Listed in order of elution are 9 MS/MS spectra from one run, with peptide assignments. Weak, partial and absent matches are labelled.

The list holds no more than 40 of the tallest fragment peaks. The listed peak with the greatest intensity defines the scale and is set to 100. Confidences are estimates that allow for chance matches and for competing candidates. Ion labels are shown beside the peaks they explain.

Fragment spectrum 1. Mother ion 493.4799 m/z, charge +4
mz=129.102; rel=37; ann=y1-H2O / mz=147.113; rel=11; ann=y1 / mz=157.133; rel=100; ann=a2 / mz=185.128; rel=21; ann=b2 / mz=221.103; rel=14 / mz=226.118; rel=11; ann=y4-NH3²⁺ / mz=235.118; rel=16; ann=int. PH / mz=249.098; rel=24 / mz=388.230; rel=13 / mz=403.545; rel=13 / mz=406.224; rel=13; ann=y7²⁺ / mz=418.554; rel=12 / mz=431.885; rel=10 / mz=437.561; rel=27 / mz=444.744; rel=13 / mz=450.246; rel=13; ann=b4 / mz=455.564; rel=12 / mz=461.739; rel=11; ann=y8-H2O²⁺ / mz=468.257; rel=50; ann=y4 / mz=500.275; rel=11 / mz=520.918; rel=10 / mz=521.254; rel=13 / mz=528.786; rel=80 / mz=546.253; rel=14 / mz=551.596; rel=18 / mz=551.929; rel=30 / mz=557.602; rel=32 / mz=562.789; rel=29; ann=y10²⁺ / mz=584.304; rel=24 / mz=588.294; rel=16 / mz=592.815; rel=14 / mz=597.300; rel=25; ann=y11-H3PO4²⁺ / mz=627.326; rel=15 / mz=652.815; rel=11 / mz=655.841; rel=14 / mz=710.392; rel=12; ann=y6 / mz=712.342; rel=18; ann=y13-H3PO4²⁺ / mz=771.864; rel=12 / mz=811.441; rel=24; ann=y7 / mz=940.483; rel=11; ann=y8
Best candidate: ALQHTES(+79.97)PSETNKPHSK
P(correct): 0.98

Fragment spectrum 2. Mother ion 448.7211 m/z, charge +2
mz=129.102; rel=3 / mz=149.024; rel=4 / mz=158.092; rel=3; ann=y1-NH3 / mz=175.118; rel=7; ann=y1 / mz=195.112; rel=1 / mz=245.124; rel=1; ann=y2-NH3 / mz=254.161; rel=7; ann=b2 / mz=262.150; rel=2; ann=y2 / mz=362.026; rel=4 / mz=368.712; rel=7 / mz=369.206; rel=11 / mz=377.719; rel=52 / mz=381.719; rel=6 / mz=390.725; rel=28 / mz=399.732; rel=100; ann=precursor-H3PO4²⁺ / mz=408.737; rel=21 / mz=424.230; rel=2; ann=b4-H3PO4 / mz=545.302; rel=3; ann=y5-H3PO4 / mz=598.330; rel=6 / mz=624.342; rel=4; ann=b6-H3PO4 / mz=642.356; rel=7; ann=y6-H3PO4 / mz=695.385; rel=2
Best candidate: RPTS(+79.97)LSR
P(correct): 0.50
Close rivals: RPT(+79.97)SLSR, probability 0.45

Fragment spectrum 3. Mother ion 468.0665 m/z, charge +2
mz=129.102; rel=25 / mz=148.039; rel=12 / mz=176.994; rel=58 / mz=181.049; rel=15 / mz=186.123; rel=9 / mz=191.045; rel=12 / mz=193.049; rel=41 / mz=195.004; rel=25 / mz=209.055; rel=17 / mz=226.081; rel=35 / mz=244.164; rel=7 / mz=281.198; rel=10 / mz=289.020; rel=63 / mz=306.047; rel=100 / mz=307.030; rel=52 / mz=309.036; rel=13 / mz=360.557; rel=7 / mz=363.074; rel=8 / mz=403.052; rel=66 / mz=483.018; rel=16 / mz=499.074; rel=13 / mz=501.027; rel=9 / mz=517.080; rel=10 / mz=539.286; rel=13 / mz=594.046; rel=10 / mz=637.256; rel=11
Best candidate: no confident match

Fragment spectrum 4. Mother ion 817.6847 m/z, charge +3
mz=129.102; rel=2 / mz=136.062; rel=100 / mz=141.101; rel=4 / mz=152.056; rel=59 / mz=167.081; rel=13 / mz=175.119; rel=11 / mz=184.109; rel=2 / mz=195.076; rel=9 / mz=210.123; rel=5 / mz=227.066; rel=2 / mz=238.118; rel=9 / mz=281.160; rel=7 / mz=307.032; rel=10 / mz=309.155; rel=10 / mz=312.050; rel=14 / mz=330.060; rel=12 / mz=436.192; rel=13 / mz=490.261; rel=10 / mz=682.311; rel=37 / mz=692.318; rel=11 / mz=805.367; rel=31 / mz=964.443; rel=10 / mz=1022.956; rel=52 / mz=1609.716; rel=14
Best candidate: not identified

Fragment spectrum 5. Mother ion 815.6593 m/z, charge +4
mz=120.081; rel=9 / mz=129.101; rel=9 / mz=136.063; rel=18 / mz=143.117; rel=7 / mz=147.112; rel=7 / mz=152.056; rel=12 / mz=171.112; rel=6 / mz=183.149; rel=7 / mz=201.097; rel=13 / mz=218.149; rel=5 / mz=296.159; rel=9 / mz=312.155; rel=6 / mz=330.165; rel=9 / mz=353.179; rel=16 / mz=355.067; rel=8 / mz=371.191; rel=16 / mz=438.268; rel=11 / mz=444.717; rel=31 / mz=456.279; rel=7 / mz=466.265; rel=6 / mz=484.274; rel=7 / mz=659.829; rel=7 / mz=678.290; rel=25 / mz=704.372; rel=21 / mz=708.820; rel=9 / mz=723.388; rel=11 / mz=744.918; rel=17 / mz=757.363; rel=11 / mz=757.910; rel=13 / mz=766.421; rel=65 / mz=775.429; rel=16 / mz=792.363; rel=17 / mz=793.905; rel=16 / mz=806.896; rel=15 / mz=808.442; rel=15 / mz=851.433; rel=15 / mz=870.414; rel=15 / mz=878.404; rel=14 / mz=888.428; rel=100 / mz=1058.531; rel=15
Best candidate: unknown

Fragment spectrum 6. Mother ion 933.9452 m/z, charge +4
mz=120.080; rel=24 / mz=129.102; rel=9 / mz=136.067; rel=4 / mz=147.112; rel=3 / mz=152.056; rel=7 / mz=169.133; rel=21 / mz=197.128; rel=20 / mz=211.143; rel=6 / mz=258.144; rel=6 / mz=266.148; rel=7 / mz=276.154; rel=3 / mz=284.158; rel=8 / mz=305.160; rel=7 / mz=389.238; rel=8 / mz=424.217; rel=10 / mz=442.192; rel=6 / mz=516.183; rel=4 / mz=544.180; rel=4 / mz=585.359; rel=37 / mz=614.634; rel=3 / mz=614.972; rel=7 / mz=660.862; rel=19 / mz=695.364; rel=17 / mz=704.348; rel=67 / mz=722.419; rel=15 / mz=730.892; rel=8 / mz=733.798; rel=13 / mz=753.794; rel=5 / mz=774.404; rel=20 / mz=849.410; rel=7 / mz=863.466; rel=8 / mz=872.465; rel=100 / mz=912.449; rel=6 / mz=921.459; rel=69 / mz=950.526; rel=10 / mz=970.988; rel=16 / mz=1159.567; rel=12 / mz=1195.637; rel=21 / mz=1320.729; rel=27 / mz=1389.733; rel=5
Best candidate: no peptide assigned

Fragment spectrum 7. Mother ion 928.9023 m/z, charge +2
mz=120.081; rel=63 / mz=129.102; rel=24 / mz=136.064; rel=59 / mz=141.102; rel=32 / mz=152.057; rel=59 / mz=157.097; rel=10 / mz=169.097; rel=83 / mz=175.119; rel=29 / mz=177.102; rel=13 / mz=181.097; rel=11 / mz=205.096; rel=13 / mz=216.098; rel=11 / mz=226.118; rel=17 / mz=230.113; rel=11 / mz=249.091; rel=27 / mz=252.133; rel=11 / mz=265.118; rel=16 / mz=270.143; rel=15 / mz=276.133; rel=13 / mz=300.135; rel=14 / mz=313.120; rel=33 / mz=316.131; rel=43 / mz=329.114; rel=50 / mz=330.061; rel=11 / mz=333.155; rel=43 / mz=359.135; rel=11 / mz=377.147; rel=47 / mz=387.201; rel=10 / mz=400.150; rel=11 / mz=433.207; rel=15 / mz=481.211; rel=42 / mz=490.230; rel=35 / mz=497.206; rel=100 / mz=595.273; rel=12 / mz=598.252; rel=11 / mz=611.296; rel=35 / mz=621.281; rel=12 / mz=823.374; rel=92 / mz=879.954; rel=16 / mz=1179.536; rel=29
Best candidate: no confident match

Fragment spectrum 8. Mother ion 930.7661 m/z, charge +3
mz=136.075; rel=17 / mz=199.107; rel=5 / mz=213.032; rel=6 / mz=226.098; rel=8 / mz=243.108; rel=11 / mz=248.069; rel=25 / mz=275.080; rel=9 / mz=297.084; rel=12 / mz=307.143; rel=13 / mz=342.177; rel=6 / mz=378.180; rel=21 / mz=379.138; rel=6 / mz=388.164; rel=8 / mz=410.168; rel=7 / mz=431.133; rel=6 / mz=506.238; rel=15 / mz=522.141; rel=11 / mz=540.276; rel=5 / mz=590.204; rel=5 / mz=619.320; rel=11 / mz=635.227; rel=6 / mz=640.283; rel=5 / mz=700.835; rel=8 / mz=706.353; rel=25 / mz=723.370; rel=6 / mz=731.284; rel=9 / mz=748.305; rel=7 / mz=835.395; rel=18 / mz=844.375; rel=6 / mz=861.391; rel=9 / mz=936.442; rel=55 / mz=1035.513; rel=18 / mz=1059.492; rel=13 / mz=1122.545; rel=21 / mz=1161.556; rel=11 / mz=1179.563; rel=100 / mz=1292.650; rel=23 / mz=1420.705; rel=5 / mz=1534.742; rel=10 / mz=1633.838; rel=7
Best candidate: none found

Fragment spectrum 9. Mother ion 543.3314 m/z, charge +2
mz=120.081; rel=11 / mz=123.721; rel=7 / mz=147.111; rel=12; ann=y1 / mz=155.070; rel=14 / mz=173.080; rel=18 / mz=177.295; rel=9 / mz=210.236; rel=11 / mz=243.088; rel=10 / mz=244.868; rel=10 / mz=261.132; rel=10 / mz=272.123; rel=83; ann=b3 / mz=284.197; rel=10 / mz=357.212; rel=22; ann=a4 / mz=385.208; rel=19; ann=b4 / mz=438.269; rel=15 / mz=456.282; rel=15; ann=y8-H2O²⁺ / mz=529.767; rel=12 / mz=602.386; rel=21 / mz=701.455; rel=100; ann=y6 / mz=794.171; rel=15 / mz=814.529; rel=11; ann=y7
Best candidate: VGDIIQIISK
P(correct): 0.55

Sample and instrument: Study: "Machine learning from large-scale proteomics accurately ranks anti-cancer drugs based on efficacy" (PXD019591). Species: Homo sapiens. Proteomic and phosphoproteomic profiling of a panel of AML, esophageal and hepatocellular carcinoma cell lines, each grown in three independent cultures, to train a machine learning model that ranks anti-cancer drugs by efficacy. Runs are basal profiles without drug treatment. The sample: material: cancer cell line. Digest: trypsin. The mass spectrometer was Q Exactive Plus.